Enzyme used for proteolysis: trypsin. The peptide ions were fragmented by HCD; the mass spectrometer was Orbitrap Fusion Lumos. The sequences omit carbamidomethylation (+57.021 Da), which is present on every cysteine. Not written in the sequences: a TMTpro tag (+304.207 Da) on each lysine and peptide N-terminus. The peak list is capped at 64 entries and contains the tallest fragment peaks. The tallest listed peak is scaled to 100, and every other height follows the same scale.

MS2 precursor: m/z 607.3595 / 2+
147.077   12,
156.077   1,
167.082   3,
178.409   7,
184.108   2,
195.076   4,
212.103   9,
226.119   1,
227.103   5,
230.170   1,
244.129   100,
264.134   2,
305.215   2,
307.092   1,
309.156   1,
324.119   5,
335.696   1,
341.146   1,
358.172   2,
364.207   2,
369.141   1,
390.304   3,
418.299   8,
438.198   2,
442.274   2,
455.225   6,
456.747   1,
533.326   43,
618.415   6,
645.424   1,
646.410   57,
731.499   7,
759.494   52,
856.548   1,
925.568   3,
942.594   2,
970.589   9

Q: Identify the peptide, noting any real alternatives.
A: IDIIPNPQ
Reliability: 99%

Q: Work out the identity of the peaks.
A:
  147.077 y1
  184.108 internal PN-CO
  212.103 internal PN
  226.119 y2-H2O
  227.103 y2-NH3
  244.129 y2
  305.215 tag ion
  309.156 internal PNP
  341.146 y3-NH3
  358.172 y3
  390.304 a1
  418.299 b1
  438.198 y4-NH3
  455.225 y4
  533.326 b2
  618.415 a3
  646.410 b3
  731.499 a4
  759.494 b4
  856.548 b5
  942.594 a6
  970.589 b6

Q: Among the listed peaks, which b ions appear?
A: b1, b2, b3, b4, b5 and b6.